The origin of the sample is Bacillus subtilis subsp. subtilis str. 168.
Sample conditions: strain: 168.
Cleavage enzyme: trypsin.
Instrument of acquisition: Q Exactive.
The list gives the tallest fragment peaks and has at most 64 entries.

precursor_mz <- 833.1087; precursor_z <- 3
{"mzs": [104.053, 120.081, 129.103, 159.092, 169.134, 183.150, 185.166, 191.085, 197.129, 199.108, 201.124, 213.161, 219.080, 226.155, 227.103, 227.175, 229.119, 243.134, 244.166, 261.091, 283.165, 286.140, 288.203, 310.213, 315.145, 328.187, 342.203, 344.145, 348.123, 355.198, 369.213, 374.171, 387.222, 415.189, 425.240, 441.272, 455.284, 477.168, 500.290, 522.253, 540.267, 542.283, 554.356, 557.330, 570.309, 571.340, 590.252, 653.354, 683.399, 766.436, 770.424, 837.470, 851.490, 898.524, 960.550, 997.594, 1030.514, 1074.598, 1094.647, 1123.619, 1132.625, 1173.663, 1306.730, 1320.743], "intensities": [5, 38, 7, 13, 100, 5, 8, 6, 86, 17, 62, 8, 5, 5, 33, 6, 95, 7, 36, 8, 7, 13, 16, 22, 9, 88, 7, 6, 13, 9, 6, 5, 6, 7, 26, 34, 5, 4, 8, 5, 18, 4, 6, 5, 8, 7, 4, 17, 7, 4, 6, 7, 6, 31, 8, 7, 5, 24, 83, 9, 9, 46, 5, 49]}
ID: DLVILESMEFPEPVIDVAIE[Methyl]PK (confidence 0.75); else DLVILESMEFPEPVID[Methyl]VAIEPK (confidence 0.10)
Too few site-determining ions to place the modification firmly.
Protein match: Elongation factor G (fusA, P80868)
Position in protein: 393-414
What each peak is (top candidate): 104.05 (imm M) | 120.08 (imm F) | 129.10 (y1-H2O) | 169.13 (int PV-CO) | 185.17 (int LV-CO) | 191.09 (int SM-CO) | 197.13 (int PV) | 199.11 (int PE-CO) | 201.12 (a2) | 213.16 (int LV) | 219.08 (int SM) | 226.16 (y2-H2O) | 227.10 (int PE) | 227.18 (int IL) | 229.12 (b2) | 243.13 (int LE) | 244.17 (y2) | 261.09 (int ME) | 286.14 (int DVA) | 310.21 (int PVI) | 328.19 (b3) | 348.12 (int ESM) | 369.21 (y3-H2O) | 374.17 (int EFP) | 387.22 (y3) | 425.24 (int PVID) | 441.27 (b4) | 455.28 (int VILE) | 477.17 (int ESME) | 554.36 (b5) | 571.34 (y5) | 683.40 (b6) | 770.42 (b7) | 898.52 (y8) | 997.59 (y9) | 1030.51 (b9) | 1094.65 (y10) | 1320.74 (y12)